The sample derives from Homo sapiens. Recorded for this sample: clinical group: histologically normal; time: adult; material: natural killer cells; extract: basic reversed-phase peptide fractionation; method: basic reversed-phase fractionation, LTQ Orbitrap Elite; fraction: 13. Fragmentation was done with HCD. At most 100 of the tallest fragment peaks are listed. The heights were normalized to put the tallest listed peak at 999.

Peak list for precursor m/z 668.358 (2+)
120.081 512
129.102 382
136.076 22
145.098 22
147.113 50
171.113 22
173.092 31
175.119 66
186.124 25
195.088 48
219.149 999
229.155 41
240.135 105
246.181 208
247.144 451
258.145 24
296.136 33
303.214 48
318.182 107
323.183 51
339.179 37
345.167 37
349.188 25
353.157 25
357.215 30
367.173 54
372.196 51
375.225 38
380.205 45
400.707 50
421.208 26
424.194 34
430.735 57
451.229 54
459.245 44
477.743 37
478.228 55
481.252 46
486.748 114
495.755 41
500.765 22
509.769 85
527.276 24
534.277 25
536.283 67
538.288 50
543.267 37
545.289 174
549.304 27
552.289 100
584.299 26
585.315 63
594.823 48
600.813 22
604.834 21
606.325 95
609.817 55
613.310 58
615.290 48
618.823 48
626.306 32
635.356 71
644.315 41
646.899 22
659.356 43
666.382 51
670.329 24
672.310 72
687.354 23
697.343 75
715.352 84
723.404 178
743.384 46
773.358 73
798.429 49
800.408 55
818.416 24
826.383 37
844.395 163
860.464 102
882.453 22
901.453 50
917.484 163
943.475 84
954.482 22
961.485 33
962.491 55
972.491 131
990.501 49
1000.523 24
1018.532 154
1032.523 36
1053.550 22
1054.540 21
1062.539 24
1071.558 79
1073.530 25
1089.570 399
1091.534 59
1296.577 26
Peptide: FVATGHGKYEKV
Match probability: 99%
Modified residues: none
Molecular formula: C62H94N16O17
Monoisotopic mass: 1334.6983 Da
Cleavages seen: 11 of 11
Source protein: Lymphocyte-specific protein 1 (LSP1, P33241)
Organism: Homo sapiens
Residues the ladder does not order: none
Ion assignments: [(120.081, "F immonium"), (136.076, "Y immonium"), (145.098, "int(AT-CO)"), (171.113, "int(VA)"), (173.092, "int(AT)"), (186.124, "int(GK)"), (195.088, "int(GH)"), (219.149, "a2"), (229.155, "y2-NH3"), (240.135, "int(EK-H2O)"), (246.181, "y2"), (247.144, "b2"), (258.145, "int(EK)"), (296.136, "int(TGH)"), (318.182, "b3"), (323.183, "int(HGK)"), (349.188, "int(GKY)"), (353.157, "int(TGHG)"), (357.215, "y3-H2O"), (367.173, "int(ATGH)"), (375.225, "y3"), (380.205, "int(GHGK)"), (421.208, "int(KYE)"), (430.735, "y7^2"), (459.245, "y8^2"), (478.228, "int(GKYE)"), (481.252, "b9^2"), (500.765, "y9-H2O^2"), (509.769, "y9^2"), (536.283, "y10-H2O^2"), (538.288, "y4"), (545.289, "y10^2"), (549.304, "int(KYEK)"), (585.315, "a6"), (594.823, "y11^2"), (600.813, "b11-H2O^2"), (609.817, "b11^2"), (613.310, "b6"), (659.356, "prec-H2O^2"), (666.382, "y5"), (670.329, "b7"), (723.404, "y6"), (798.429, "b8"), (860.464, "y7"), (917.484, "y8"), (943.475, "b9-H2O"), (961.485, "b9"), (1000.523, "y9-H2O"), (1018.532, "y9"), (1071.558, "y10-H2O"), (1089.570, "y10")]